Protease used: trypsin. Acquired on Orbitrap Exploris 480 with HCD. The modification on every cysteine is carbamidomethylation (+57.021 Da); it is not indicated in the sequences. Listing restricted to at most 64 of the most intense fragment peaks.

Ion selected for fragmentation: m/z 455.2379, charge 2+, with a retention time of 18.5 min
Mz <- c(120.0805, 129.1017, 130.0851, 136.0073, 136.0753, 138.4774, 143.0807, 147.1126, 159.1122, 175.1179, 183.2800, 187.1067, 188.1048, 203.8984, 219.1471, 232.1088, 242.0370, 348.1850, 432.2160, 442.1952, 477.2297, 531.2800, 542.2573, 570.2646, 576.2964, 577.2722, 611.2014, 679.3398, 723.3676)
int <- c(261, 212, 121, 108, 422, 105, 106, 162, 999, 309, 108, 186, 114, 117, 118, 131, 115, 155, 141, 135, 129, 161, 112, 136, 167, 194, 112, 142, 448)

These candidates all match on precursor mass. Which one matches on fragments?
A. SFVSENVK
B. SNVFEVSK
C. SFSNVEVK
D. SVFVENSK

Candidate D: SVFVENSK. Matched fragment ions of the b and y series: 2 for A, 2 for B, 1 for C and 6 for D.

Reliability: 0.99
Fragment matches:
120.08	imm(F)
129.10	y1-H2O
130.09	y1-NH3
147.11	y1
159.11	a2
187.11	b2
348.19	y3
477.23	y4
576.30	y5
723.37	y6